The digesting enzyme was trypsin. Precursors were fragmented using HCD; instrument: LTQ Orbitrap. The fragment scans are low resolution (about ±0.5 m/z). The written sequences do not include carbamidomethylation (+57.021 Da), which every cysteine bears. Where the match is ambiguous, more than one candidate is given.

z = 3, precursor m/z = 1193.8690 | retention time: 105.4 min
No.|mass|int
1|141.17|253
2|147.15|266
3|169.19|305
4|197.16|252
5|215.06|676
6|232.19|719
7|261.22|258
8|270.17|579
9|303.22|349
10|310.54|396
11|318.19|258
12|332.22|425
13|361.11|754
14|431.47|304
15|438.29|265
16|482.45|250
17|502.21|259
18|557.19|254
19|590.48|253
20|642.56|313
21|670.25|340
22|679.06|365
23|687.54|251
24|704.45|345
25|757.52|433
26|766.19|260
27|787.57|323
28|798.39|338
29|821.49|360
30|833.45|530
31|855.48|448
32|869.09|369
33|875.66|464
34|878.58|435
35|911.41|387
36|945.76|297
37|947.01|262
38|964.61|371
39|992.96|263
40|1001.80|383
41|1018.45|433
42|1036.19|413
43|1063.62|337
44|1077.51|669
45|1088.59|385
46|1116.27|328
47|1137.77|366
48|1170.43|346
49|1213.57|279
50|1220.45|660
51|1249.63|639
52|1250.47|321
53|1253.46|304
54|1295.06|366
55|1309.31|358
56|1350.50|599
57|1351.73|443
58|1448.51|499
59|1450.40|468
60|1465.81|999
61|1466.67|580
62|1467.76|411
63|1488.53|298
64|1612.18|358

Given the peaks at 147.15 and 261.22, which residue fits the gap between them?
The distance between the peaks is 114.07, which fits the residue mass of asparagine (N), 114.04.

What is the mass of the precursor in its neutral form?
First m/z − 1.00728, then × 3: 3578.585 Da.

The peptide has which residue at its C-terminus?
K, lysine.

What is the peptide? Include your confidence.
1) ACEPVIQSYCHEVADNQIDTGDLMECLVANK (confident)

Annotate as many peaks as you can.
y(1) = 147.15 | y(2) = 261.22 | y(3) = 332.22 | y(4) = 431.47 | y(6) = 704.45 | y(7) = 833.45 | y(8) = 964.61 | y(9) = 1077.51 | y(11) = 1249.63 | y(13) = 1465.81 | y(16)^2+ = 911.41 | y(30)^3+ = 1170.43 | b(2) = 232.19 | b(3) = 361.11 | b(5) = 557.19 | b(6) = 670.25 | b(7) = 798.39 | b(13)^2+ = 787.57 | b(17)^2+ = 1001.80 | y(11) isotope = 1250.47 | y(13) isotope = 1466.67

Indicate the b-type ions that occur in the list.
b2, b3, b5, b6, b7, b13 and b17.

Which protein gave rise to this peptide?
Golgi apparatus protein 1 (glg1a, A0A8M1PU45), residues 665 to 695.